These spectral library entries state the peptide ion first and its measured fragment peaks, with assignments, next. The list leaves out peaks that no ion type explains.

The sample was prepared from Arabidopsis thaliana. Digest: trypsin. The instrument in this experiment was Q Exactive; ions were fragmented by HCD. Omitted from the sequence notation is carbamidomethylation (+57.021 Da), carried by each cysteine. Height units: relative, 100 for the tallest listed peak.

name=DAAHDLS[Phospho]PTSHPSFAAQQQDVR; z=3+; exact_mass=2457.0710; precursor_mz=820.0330
| peak_mz | RA | label |
| ----- | ----- | ----- |
| 175.119 | 11 | y1 |
| 187.071 | 8 | b2 |
| 274.188 | 45 | y2 |
| 367.173 | 8 | a4 |
| 395.168 | 16 | b4 |
| 510.194 | 15 | b5 |
| 606.736 | 13 | b11(2+) |
| 623.279 | 10 | b6 |
| 623.813 | 30 | y11(2+) |
| 645.330 | 7 | y5 |
| 692.297 | 29 | b7-H3PO4 |
| 734.331 | 18 | y19(3+) |
| 758.009 | 8 | y20(3+) |
| 773.391 | 7 | y6 |
| 787.373 | 100 | p-H3PO4(3+) |
| 814.028 | 18 | p-H2O(3+) |
| 834.908 | 37 | y15(2+) |
| 844.427 | 14 | y7 |
| 869.415 | 6 | y16-H3PO4(2+) |
| 907.380 | 15 | b17(2+) |
| 915.470 | 14 | y8 |
| 918.407 | 6 | y16(2+) |
| 925.963 | 11 | y17-H3PO4(2+) |
| 974.956 | 6 | y17(2+) |
| 975.461 | 9 | y17(2+) isotope |
| 977.436 | 5 | b10-H3PO4 |
| 983.475 | 14 | y18-H3PO4(2+) |
| 1032.463 | 13 | y18(2+) |
| 1043.960 | 9 | b20-H3PO4(2+) |
| 1052.007 | 6 | y19-H3PO4(2+) |
| 1062.534 | 11 | y9 |
| 1092.951 | 11 | b20(2+) |
| 1114.487 | 5 | b11-H3PO4 |
| 1149.568 | 12 | y10 |
| 1246.619 | 62 | y11 |
END
Chance of being right: 0.99

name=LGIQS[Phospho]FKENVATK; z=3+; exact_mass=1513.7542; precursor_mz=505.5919
| peak_mz | RA | label |
| ----- | ----- | ----- |
| 171.113 | 18 | b2 |
| 248.160 | 12 | y2 |
| 299.170 | 2 | GIQ internal |
| 319.197 | 6 | y3 |
| 395.226 | 5 | y7(2+) |
| 448.889 | 7 | y11(3+) |
| 468.758 | 6 | y8(2+) |
| 472.934 | 42 | p-H3PO4(3+) |
| 499.920 | 3 | p-NH3(3+) |
| 503.271 | 10 | y9-H3PO4(2+) |
| 532.308 | 2 | y5 |
| 552.261 | 4 | y9(2+) |
| 567.302 | 23 | y10-H3PO4(2+) |
| 607.286 | 6 | y10-H2O(2+) |
| 607.780 | 16 | y10-NH3(2+) |
| 616.289 | 4 | y10(2+) |
| 623.843 | 20 | y11-H3PO4(2+) |
| 643.347 | 4 | y6-H2O |
| 652.354 | 80 | y12-H3PO4(2+) |
| 661.354 | 12 | y6 |
| 672.830 | 22 | y11(2+) |
| 692.335 | 4 | y12-H2O(2+) |
| 692.834 | 5 | y12-NH3(2+) |
| 701.343 | 100 | y12(2+) |
| 789.447 | 7 | y7 |
| 936.519 | 4 | y8 |
END
Chance of being right: 0.99

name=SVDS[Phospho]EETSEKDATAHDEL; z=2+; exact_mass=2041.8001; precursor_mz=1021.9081
| peak_mz | RA | label |
| ----- | ----- | ----- |
| 159.113 | 11 | a2 |
| 187.108 | 6 | b2 |
| 209.104 | 3 | AH internal |
| 253.093 | 3 | HD internal |
| 302.133 | 3 | b3 |
| 500.199 | 6 | b5-H3PO4 |
| 513.231 | 17 | y4 |
| 584.267 | 7 | y5 |
| 629.245 | 3 | b6-H3PO4 |
| 685.312 | 5 | y6 |
| 730.287 | 3 | b13(2+) |
| 756.350 | 8 | y7 |
| 785.334 | 5 | b15-H3PO4(2+) |
| 822.354 | 4 | y15-H3PO4(2+) |
| 834.332 | 6 | b15(2+) |
| 842.850 | 11 | b16-H3PO4(2+) |
| 871.374 | 10 | y8 |
| 879.869 | 13 | y16-H3PO4(2+) |
| 891.835 | 9 | b16(2+) |
| 907.372 | 12 | b17-H3PO4(2+) |
| 956.360 | 12 | b17(2+) |
| 972.920 | 100 | p-H3PO4(2+) |
| 999.472 | 7 | y9 |
| 1012.906 | 13 | p-H2O(2+) |
| 1128.516 | 4 | y10 |
| 1189.493 | 3 | b11-H3PO4 |
| 1215.551 | 7 | y11 |
| 1287.464 | 3 | b11 |
| 1316.590 | 9 | y12 |
| 1361.576 | 3 | b13-H3PO4 |
| 1432.609 | 3 | b14-H3PO4 |
| 1445.642 | 5 | y13 |
| 1530.590 | 3 | b14 |
| 1758.734 | 3 | y16-H3PO4 |
END
Chance of being right: 0.99